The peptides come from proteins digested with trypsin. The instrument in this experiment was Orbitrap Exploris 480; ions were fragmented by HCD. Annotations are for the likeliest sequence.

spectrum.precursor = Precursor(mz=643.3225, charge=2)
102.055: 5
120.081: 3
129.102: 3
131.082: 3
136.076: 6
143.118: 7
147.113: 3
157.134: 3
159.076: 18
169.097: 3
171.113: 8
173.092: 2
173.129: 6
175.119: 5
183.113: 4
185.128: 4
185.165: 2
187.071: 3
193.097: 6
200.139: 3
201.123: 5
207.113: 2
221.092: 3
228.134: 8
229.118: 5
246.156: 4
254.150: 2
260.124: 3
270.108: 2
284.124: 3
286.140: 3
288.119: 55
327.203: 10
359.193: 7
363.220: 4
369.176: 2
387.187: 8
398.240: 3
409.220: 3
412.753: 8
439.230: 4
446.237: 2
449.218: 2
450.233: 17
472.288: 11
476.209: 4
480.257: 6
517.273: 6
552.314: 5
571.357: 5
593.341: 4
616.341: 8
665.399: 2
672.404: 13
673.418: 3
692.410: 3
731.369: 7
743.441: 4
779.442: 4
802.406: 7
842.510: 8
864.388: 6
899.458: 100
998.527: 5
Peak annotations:
| m/z | ion |
|---|---|
| 102.055 | Imm-E |
| 131.082 | a2 |
| 143.118 | int(VA-CO) |
| 159.076 | b2 |
| 169.097 | int(PA) |
| 171.113 | int(VA) |
| 175.119 | y1 |
| 187.071 | int(GE) |
| 201.123 | int(EV-CO) |
| 229.118 | int(EV) |
| 246.156 | y2 |
| 260.124 | a3 |
| 270.108 | b3-H2O |
| 284.124 | int(PAD) |
| 286.140 | int(GEV) |
| 288.119 | b3 |
| 359.193 | a4 |
| 369.176 | b4-H2O |
| 387.187 | b4 |
| 446.237 | y4 |
| 450.233 | y9(2+) |
| 517.273 | y5 |
| 616.341 | y6 |
| 731.369 | y7 |
| 802.406 | y8 |
| 899.458 | y9 |
| 998.527 | y10 |
Best match: TGEVPADVAAQ[+0.9840]AR (98%)
Modifications: deamidation on Q11; Elemental formula: C53H88N16O21; Theoretical neutral mass: 1284.6310 Da; Error: -0.4 ppm; Bonds covered: 10 of 12; Neutral mass: 1284.630 Da